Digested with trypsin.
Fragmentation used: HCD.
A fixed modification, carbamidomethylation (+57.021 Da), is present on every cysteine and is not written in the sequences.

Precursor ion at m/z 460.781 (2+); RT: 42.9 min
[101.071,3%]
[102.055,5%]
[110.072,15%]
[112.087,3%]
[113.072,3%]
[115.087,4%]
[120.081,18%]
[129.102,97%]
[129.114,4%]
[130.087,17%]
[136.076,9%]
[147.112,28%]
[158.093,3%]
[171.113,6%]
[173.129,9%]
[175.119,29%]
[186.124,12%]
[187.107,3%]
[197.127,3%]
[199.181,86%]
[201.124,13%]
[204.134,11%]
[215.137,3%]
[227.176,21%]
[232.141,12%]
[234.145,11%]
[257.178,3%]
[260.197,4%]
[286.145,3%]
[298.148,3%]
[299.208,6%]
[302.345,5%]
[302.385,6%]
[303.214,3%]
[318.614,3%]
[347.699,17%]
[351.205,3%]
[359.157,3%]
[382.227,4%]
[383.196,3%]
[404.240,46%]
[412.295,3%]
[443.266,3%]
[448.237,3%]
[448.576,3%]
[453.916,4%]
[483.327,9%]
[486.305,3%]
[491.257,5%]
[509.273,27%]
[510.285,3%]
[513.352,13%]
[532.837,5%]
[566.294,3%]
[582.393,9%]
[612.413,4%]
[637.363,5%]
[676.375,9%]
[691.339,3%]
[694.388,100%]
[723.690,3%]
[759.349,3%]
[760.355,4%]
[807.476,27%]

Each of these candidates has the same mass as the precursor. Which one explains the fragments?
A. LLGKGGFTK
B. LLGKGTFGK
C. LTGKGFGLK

Candidate B. b and y ions matched to peaks: 9 for A, 11 for B and 5 for C.

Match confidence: 99%
Labelled peaks:
- F immonium, 120.081
- y1-H2O, 129.102
- y1-NH3, 130.087
- y1, 147.112
- internal-LG, 171.113
- y2-H2O, 186.124
- y2-NH3, 187.107
- a2, 199.181
- y2, 204.134
- b2, 227.176
- internal-LGK, 299.208
- y7++, 347.699
- y3, 351.205
- y8++, 404.240
- b4, 412.295
- y5-H2O, 491.257
- y5, 509.273
- y6, 637.363
- y7-H2O, 676.375
- y7, 694.388
- y8, 807.476